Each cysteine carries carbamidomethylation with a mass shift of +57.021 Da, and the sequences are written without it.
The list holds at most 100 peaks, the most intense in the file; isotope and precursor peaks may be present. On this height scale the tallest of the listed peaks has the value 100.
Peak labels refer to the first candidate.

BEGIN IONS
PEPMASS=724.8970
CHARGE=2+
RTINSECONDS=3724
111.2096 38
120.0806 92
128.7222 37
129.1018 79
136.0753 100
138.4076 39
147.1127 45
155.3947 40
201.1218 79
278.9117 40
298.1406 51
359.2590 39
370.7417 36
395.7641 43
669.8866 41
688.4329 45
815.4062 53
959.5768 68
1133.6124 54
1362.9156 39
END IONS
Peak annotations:
- y_1 +K, 147.1127
- y_3 +LV, 359.2590
- y_6 +TLD, 688.4329
- y_9 +GTL, 959.5768
- b_2 +LS, 201.1218
- y_1-18, 129.1018
- b_3-18, 298.1406
Ranked matches:
1. LSDSSGTLTLDLVK | 90%
Theoretical neutral mass: 1447.7770 Da; Cleavages seen: 5 of 13; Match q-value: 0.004; Source protein: Gelsolin-like domain-containing protein (ASPBRDRAFT_124819, A0A1L9UKH8); Measured neutral mass: 1447.779 Da

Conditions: Sample: Aspergillus brasiliensis CBS 101740. The peptides result from digestion with trypsin. The experiment used Q Exactive HF as its mass spectrometer.